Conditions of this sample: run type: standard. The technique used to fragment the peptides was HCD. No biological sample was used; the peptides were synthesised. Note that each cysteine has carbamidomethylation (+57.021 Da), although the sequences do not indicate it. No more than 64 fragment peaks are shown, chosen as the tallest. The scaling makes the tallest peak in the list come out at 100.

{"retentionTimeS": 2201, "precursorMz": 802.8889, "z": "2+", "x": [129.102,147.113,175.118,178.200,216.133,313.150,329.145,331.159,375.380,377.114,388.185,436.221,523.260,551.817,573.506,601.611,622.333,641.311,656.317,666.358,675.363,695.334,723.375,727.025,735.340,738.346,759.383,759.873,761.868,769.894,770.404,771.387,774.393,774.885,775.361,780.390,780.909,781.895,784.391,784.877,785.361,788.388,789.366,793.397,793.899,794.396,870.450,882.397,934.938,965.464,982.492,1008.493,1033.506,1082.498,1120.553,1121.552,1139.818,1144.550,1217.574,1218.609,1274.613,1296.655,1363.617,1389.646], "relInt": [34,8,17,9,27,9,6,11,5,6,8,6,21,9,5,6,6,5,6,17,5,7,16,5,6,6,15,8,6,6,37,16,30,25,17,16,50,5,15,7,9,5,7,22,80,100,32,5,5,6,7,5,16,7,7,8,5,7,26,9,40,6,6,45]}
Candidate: SKDGPSYFTVSFNR, probability 0.99
PTMs: none
Elemental formula: C72H105N19O23
Error: +0.1 ppm
Matched intensity: 52%
Bond coverage: 11 of 13
Stretches of unproven order: S11-N13
Fragment ions: 175.118: y1; 523.260: y4; 622.333: y5; 723.375: y6; 870.450: y7; 1033.506: y8; 1120.553: y9; 1217.574: y10; 1274.613: y11; 1389.646: y12; 695.334: y12^2+; 759.383: y13^2+; 216.133: b2; 331.159: b3; 388.185: b4; 735.340: b7; 882.397: b8; 1082.498: b10; 313.150: b3-H2O; 793.899: precursor-H2O^2+; 794.396: precursor-H2O^2+ 13C; 1121.552: y9 13C